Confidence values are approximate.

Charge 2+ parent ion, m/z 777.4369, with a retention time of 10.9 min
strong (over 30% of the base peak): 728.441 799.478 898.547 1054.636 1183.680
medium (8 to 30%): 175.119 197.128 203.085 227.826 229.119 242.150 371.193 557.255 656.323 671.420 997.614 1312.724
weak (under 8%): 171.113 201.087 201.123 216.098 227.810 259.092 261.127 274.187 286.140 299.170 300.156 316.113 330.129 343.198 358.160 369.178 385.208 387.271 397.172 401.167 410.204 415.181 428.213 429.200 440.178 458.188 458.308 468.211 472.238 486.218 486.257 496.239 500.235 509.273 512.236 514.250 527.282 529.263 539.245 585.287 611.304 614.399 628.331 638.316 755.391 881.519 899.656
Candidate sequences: {"AAVEEGVVAGGGVALVR": "99%"}
Theoretical neutral mass: 1552.8573 Da | Precursor mass error: +1.2 ppm | Intensity explained: 83% | Cleavages seen: 13 of 16 | Precursor neutral mass: 1552.859 Da | Order not fixed by the main ion series: A1-V3, G12-V13
Ions assigned:
  175.119 y1
  274.187 y2
  387.271 y3
  458.308 y4
  614.399 y6
  671.420 y7
  728.441 y8
  799.478 y9
  898.547 y10
  997.614 y11
  1054.636 y12
  1183.680 y13
  1312.724 y14
  242.150 b3
  371.193 b4
  500.235 b5
  557.255 b6
  656.323 b7
  755.391 b8
  881.519 y10-NH3
  539.245 b6-H2O
  638.316 b7-H2O
  343.198 a4
  472.238 a5
  529.263 a6
  628.331 a7
  171.113 int AV
  201.123 int VE-CO
  229.119 int VE
  259.092 int EE
  286.140 int EGV
  300.156 int AVE
  316.113 int EEG
  358.160 int VEE
  385.208 int EGVV
  415.181 int VEEG
  429.200 int AVEE

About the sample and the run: Proteins were proteolysed with trypsin. Acquisition instrument: Orbitrap Exploris 240.